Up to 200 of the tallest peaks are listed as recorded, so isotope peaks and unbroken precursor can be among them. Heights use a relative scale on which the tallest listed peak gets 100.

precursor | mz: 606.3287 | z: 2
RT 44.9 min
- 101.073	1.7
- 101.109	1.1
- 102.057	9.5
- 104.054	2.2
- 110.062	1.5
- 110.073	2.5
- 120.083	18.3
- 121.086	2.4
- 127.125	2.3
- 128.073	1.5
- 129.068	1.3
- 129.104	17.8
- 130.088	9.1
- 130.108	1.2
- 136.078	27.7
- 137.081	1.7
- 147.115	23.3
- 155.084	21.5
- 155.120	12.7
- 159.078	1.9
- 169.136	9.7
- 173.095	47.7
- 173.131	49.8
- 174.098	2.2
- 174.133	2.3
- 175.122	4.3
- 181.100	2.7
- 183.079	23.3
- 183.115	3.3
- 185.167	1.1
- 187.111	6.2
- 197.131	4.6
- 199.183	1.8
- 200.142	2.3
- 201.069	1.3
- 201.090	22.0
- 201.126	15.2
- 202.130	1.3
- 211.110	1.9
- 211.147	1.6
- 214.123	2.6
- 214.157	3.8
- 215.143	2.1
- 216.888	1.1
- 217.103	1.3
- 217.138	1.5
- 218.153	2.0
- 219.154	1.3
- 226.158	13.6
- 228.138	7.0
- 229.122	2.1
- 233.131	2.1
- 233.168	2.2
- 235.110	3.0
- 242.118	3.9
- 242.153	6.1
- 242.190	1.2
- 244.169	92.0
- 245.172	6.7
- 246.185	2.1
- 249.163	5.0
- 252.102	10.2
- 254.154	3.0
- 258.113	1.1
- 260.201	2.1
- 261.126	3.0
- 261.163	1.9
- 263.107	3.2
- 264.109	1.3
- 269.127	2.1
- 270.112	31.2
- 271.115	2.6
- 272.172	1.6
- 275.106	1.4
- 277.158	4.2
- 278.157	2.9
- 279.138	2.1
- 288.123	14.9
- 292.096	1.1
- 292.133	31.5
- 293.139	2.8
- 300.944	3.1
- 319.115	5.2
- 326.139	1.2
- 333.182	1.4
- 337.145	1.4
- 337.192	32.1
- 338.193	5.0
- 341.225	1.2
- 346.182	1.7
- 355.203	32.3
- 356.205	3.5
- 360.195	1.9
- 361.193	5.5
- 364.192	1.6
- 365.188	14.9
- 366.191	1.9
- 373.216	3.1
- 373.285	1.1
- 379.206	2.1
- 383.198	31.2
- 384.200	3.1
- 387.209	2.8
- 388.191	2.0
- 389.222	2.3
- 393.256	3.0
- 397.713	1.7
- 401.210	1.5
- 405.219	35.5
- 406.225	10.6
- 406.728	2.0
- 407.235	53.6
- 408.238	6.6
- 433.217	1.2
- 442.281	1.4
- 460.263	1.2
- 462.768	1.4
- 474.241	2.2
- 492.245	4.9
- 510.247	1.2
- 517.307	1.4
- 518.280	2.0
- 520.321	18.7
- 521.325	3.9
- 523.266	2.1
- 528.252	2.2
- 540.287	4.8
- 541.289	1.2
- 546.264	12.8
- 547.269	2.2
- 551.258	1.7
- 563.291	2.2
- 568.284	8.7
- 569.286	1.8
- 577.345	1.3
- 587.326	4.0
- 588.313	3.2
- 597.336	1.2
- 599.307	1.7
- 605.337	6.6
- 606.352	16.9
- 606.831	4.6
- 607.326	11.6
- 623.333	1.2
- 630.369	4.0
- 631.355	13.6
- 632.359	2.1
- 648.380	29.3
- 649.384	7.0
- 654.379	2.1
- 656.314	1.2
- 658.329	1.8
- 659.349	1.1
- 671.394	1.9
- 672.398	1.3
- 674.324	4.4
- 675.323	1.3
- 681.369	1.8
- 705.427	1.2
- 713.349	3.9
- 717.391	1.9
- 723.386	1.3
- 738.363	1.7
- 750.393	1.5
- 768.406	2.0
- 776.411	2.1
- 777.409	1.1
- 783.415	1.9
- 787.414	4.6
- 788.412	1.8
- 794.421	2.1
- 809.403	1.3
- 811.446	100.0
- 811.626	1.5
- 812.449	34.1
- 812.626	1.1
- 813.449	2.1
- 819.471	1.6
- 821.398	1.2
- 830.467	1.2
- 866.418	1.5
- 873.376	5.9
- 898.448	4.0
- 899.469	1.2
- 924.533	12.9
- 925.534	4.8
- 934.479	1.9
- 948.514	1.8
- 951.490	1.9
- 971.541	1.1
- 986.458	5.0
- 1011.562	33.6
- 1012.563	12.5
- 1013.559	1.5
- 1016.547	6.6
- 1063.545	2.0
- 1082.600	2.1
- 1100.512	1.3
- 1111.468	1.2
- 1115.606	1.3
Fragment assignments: 811.446 (y6), 244.169 (y2), 407.235 (y3), 173.131 (internal SI-CO), 173.095 (a2), 405.219 (internal IYQ), 812.449 (y6 isotope), 1011.562 (y8), 292.133 (internal YQ), 383.198 (b4-H2O), 270.112 (b3-H2O), 648.380 (y5), 136.078 (immonium Y), 147.115 (y1), 183.079 (b2-H2O), 201.090 (b2), 520.321 (y4), 129.104 (y1-H2O), 201.126 (internal SI), 288.123 (b3), 226.158 (y2-H2O), 631.355 (y5-NH3), 924.533 (y7), 546.264 (b5-H2O), 1012.563 (y8 isotope), 406.225 (internal IYQ isotope), 102.057 (a1), 130.088 (y1-NH3), 568.284 (internal YQIY), 649.384 (y5 isotope), 245.172 (y2 isotope), 408.238 (y3 isotope), 242.153 (internal QI), 249.163 (internal IY-CO), 925.534 (y7 isotope), 787.414 (b7-H2O), 674.324 (b6-H2O), 277.158 (internal IY), 521.325 (y4 isotope), 214.157 (internal QI-CO), 183.115 (internal SI-H2O), 373.216 (a4), 384.200 (b4-H2O isotope), 261.126 (internal YP), 293.139 (internal YQ isotope), 271.115 (b3-H2O isotope), 174.133 (internal SI-CO isotope), 389.222 (y3-H2O), 174.098 (a2 isotope), 547.269 (b5-H2O isotope), 1082.600 (y9), 233.131 (internal YP-CO), 632.359 (y5-NH3 isotope), 794.421 (y6-NH3), 813.449 (y6 2nd isotope), 159.078 (internal AS), 788.412 (b7-H2O isotope), 569.286 (internal YQIY isotope), 101.073 (immonium Q), 397.713 (y6-NH3++), 137.081 (immonium Y isotope), 346.182 (internal SIY-H2O), 364.192 (internal SIY), 1013.559 (y8 2nd isotope), 401.210 (b4), 462.768 (y7++), 675.323 (b6-H2O isotope), 202.130 (internal SI isotope), 130.108 (y1-H2O isotope), 101.109 (immonium K)
Assignment: EASIYQIYPK [99%]
Explained intensity: 68%; Backbone bonds with an ion: 9 of 9; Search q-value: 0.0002; Protein: Alpha,alpha-phosphotrehalase (treC, A0A1D2LT62); Residues: 8-17
Probably co-isolated: LNLC[+57.0215]NNFYR [z=2] - 175.122 (y1), 228.138 (b2), 341.225 (b3), 599.307 (y4), 713.349 (y5), 873.376 (y6), 1100.512 (y8)

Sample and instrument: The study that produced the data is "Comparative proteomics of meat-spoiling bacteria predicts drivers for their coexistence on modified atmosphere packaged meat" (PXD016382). The sample: material: bacterial cells; medium: meat simulation medium; time: exponential growth phase. Protein cleavage by trypsin. The fragmentation method was HCD, and the measurements were made on Q Exactive HF-X.